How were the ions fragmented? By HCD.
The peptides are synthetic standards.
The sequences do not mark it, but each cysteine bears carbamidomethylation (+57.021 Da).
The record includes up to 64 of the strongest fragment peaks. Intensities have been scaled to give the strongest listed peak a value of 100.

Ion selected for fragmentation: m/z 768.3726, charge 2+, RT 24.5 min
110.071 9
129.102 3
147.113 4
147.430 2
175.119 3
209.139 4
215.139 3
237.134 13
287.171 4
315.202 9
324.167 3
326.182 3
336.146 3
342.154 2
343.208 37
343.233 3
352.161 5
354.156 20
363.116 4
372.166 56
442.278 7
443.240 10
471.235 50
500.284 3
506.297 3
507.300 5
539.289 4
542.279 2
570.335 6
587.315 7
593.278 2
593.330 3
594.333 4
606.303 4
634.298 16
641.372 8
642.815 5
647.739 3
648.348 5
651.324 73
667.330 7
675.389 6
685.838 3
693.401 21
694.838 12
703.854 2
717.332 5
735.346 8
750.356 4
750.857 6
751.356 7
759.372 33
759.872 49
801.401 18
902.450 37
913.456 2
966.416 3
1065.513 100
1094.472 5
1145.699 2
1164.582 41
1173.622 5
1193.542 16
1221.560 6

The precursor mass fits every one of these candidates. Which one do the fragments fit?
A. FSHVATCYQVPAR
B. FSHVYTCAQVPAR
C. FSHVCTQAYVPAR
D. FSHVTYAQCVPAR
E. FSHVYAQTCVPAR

FSHVYTCAQVPAR, listed as B.

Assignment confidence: confident
Peaks accounted for:
1065.51	y9
651.32	y11(2+)
372.17	b3
471.24	b4
759.87	precursor-18(2+) M+1
1164.58	y10
343.21	y3
902.45	y8
759.37	precursor-18(2+)
354.16	b3-18
801.40	y7
634.30	b5
1193.54	b10
237.13	int(HV)
694.84	y12(2+)
443.24	a4
110.07	immonium H
735.35	b6
641.37	y6
442.28	y4
570.34	y5
1094.47	b9
642.82	y11-17(2+)
717.33	b6-18
209.14	int(HV-28)
606.30	a5
326.18	y3-17
324.17	int(SHV)
966.42	b8
685.84	y12-18(2+)
175.12	y1